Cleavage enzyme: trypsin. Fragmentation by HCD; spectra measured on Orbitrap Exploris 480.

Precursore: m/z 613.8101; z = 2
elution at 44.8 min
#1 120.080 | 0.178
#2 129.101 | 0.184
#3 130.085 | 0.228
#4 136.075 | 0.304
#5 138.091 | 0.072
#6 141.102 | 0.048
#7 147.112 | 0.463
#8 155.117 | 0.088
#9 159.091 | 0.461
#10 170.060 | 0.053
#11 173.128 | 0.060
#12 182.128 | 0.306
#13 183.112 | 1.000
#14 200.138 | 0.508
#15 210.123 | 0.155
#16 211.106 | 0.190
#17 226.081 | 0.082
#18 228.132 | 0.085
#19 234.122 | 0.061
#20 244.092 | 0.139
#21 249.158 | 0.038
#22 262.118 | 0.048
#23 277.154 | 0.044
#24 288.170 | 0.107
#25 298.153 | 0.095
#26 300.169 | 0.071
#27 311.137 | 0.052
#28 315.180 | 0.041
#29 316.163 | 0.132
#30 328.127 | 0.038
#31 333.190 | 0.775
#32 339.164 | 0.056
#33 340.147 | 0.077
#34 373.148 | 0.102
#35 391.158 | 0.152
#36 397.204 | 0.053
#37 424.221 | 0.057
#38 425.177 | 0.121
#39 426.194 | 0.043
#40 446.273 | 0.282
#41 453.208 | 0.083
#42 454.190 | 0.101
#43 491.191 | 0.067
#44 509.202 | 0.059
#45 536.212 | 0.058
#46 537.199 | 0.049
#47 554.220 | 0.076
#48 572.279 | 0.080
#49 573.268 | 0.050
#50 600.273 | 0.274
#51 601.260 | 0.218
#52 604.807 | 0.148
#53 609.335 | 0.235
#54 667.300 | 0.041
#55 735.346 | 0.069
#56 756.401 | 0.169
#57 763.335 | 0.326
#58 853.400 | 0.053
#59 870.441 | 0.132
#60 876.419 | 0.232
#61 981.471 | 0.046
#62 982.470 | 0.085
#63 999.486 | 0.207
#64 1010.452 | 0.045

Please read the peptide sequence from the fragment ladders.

A neutral mass of 1225.606 Da follows from the precursor at m/z 613.8101 with charge 2+.

Beginning at water plus a proton (19.018), read the y ions from the C-terminus:
y1 147.112: +128.094 = K
y2 333.190: +186.078 = W
y3 446.273: +113.083 = L/I
y4 609.335: +163.062 = Y
y5 756.401: +147.066 = F
y6 870.441: +114.040 = N
y7 999.486: +129.045 = E
Whole peptide (MH+) minus the last y ion: 227.13 = possibly A + R, or L/I + N, or Q + V (order not shown)

So far the sequence reads <gap 227.13>ENFYLWK, with masses in place of the unread parts. I and L are not distinguished.

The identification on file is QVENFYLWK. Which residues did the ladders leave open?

227.13 Da is QV, whose residues add up to 227.127.
The peptide's calculated mass is 1225.613 Da.

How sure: 0.99
Peak annotations:
147.112 → y1
333.190 → y2
446.273 → y3
609.335 → y4
756.401 → y5
870.441 → y6
999.486 → y7
228.132 → b2
129.101 → y1-H2O
130.085 → y1-NH3
315.180 → y2-H2O
316.163 → y2-NH3
981.471 → y7-H2O
210.123 → b2-H2O
211.106 → b2-NH3
339.164 → b3-H2O
340.147 → b3-NH3
453.208 → b4-H2O
454.190 → b4-NH3
600.273 → b5-H2O
601.260 → b5-NH3
763.335 → b6-H2O
876.419 → b7-H2O
200.138 → a2
604.807 → prec-H2O++
226.081 → int. EN-H2O
234.122 → int. NF-CO
244.092 → int. EN
249.158 → int. YL-CO
262.118 → int. NF
277.154 → int. YL
300.169 → int. LW
311.137 → int. FY
373.148 → int. ENF-H2O
391.158 → int. ENF
424.221 → int. FYL
425.177 → int. NFY
554.220 → int. ENFY
120.080 → imm(F)
136.075 → imm(Y)
159.091 → imm(W)